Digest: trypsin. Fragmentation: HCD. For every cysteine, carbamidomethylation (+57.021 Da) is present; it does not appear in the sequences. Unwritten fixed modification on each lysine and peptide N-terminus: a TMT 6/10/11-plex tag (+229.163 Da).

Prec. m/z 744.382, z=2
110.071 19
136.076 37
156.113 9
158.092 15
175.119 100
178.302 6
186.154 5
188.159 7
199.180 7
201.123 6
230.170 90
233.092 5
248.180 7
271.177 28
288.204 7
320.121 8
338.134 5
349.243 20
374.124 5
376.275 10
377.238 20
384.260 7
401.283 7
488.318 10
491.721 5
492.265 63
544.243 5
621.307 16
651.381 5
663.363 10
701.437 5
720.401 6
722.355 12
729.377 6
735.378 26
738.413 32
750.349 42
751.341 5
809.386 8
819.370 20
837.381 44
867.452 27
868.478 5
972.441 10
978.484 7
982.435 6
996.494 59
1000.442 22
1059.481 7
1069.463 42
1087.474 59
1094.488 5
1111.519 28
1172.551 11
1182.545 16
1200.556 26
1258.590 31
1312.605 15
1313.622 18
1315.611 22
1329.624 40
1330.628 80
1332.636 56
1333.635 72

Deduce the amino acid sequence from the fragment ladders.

Precursor m/z 744.382 at 2+ works out to 1486.749 Da neutral mass.

For the y series, read from the C-terminus and start from water plus a proton (19.018):
y1 175.119: +156.101 = R
y2 288.204: +113.085 = L/I
y3 401.283: +113.079 = L/I
y4 488.318: +87.035 = S
y5 651.381: +163.063 = Y
y6 738.413: +87.032 = S
y7 867.452: +129.039 = E
y8 996.494: +129.042 = E
y9 1111.519: +115.025 = D
Interval from the last y ion to the full peptide (MH+): 376.24 = F with the terminal +229.16

b ions, from the N-terminus, starting at a proton (1.007):
b1 377.238: +376.231 = F with the terminal +229.16
b2 492.265: +115.027 = D
b3 621.307: +129.042 = E
b4 750.349: +129.042 = E
b5 837.381: +87.032 = S
b6 1000.442: +163.061 = Y
b7 1087.474: +87.032 = S
b8 1200.556: +113.082 = L/I
From the last b ion to the whole peptide (MH+, less water): 269.19 = a mass that would fit L/I + R

We match the spectrum to FDEESYSLLR, calculated mass 1486.751 Da. Note that the steps do not separate L from I.

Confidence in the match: almost certain, 99%
Assignments:
  136.076 imm Y
  158.092 y1-NH3
  175.119 y1
  201.123 int SL
  230.170 whole tag
  271.177 y2-NH3
  288.204 y2
  320.121 int SYS-H2O
  338.134 int SYS
  349.243 a1
  377.238 b1
  384.260 y3-NH3
  401.283 y3
  488.318 y4
  492.265 b2
  621.307 b3
  651.381 y5
  720.401 y6-H2O
  722.355 a4
  735.378 parent-H2O++
  738.413 y6
  750.349 b4
  809.386 a5
  819.370 b5-H2O
  837.381 b5
  867.452 y7
  978.484 y8-H2O
  982.435 b6-H2O
  996.494 y8
  1000.442 b6
  1059.481 a7
  1069.463 b7-H2O
  1087.474 b7
  1094.488 y9-NH3
  1111.519 y9
  1182.545 b8-H2O
  1200.556 b8